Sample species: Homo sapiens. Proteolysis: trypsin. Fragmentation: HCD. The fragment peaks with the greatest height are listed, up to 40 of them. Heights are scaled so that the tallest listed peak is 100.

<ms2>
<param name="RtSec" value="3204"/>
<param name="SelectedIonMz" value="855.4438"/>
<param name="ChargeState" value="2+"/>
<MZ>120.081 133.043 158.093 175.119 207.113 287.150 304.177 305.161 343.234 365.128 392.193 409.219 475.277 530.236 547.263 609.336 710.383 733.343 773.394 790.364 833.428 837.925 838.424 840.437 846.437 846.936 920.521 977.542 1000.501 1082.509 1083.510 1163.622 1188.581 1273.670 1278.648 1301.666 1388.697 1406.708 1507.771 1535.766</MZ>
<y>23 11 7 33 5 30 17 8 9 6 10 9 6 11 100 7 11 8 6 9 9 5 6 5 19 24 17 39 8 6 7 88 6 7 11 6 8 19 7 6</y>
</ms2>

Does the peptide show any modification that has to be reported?
None.

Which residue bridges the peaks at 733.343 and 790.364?
The spacing comes out at 57.021. That corresponds to glycine (G), residue mass 57.021.

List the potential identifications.
1. FRQDWGPITSISFR 0.99

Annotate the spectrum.
175.119 = y1, 409.219 = y3, 609.336 = y5, 710.383 = y6, 920.521 = y8, 977.542 = y9, 1163.622 = y10, 1278.648 = y11, 1406.708 = y12, 304.177 = b2, 547.263 = b4, 733.343 = b5, 790.364 = b6, 1000.501 = b8, 1188.581 = b10, 1301.666 = b11, 1388.697 = b12, 1535.766 = b13, 158.093 = y1-NH3, 305.161 = y2-NH3, 392.193 = y3-NH3, 773.394 = y13-NH3^2, 287.150 = b2-NH3, 530.236 = b4-NH3, 1273.670 = a11, 1507.771 = a13, 846.437 = parent-H2O^2, 846.936 = parent-NH3^2, 120.081 = F immonium